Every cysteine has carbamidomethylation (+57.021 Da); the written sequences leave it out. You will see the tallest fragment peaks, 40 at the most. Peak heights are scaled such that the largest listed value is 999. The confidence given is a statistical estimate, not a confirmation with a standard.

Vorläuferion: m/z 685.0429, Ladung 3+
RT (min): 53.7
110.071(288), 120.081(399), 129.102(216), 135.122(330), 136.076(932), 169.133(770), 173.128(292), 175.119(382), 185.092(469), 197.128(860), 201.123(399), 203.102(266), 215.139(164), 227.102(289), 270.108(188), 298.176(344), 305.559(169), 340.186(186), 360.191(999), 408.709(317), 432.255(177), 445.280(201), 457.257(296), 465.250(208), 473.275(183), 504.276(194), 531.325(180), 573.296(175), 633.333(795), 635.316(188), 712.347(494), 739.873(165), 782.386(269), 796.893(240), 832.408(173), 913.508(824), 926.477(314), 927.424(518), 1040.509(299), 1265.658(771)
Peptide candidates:
#1 TTIPVYLPEITIGAHQGSR, strong, 90%
Formula: C92H149N25O28
Calculated mass: 2052.1004 Da
Error: +3.2 ppm
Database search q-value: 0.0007
Protein: NADH dehydrogenase [ubiquinone] 1 alpha subcomplex subunit 10, mitochondrial (Ndufa10, Q99LC3)
Location: 308-326
Species: Mus musculus
Measured neutral mass: 2052.107 Da
Specificity: one end was not made by the enzyme
Order not fixed by the main ion series: I3-L7, P8-I10, T11-I12, G13-S18
Annotated peaks:
- 110.071: Imm-H
- 136.076: Imm-Y
- 175.119: y1
- 185.092: b2-H2O
- 203.102: b2
- 298.176: b3-H2O
- 340.186: internal LPE
- 360.191: internal PVY
- 473.275: internal IPVY
- 633.333: y12++
- 712.347: y7
- 926.477: y9
- 1265.658: y12

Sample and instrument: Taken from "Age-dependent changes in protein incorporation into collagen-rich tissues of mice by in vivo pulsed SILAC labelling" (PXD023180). The sample derives from Mus musculus. The sample: treatment: pulsed SILAC heavy lysine diet. Digestion protease: trypsin. Fragmentation mode: HCD.